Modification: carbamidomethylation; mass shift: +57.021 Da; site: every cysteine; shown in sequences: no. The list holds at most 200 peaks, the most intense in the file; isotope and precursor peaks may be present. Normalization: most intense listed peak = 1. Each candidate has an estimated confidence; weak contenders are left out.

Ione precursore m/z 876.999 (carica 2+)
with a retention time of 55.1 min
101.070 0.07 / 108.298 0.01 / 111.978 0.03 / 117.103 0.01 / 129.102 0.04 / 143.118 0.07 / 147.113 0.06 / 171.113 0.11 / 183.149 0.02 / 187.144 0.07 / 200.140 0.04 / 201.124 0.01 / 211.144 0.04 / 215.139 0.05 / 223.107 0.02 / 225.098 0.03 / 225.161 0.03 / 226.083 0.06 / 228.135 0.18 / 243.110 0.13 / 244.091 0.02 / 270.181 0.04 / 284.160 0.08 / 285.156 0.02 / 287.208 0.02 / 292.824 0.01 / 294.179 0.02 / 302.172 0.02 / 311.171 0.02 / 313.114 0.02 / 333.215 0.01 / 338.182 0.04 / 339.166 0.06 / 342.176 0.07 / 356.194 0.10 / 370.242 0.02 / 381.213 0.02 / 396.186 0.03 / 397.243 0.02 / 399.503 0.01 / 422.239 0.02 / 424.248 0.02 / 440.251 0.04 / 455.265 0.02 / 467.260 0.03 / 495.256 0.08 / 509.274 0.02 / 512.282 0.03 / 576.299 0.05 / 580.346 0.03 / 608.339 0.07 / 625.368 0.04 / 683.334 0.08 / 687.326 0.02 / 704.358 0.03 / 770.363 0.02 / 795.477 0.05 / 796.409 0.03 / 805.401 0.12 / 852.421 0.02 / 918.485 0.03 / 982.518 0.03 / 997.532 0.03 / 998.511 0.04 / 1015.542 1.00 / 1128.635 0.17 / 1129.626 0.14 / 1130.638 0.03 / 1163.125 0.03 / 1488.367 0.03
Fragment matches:
y1 147.113
y3 333.215
y5 576.299
y6 704.358
y7 805.401
y8 918.485
y9 1015.542
y10 1128.635
b2 171.113
b3 270.181
b5 512.282
b6 625.368
y1-H2O 129.102
y6-NH3 687.326
y9-H2O 997.532
y9-NH3 998.511
b4-NH3 381.213
b5-NH3 495.256
b6-NH3 608.339
a2 143.118
internal IP-CO 183.149
internal LT-CO 187.144
internal VQ-CO 200.140
internal IP 211.144
internal LT 215.139
internal NE-H2O 226.083
internal VQ 228.135
internal QN 243.110
internal NE 244.091
internal VQN 342.176
internal QNI 356.194
internal PLTQ 440.251
internal LVQN 455.265
internal PLTQNE 683.334
immonium Q 101.070
Likeliest peptide: GLVQNIIPLTQNESVK
How sure: high, 99%
PTMs: none; Molecular formula: C77H133N21O25; Calculated monoisotopic mass: 1751.9781 Da; Cleavages seen: 11 of 15; Source protein: Carboxyl-terminal protease (TPE_1680, S5ZNK7); Residues: 335-350; Observed mass: 1751.983 Da

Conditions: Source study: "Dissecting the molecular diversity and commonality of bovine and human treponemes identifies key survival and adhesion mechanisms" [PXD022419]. Recorded for this sample: organism: Treponema pedis; material: cell pellet. Proteins were cut into peptides with trypsin. Instrument | Q Exactive.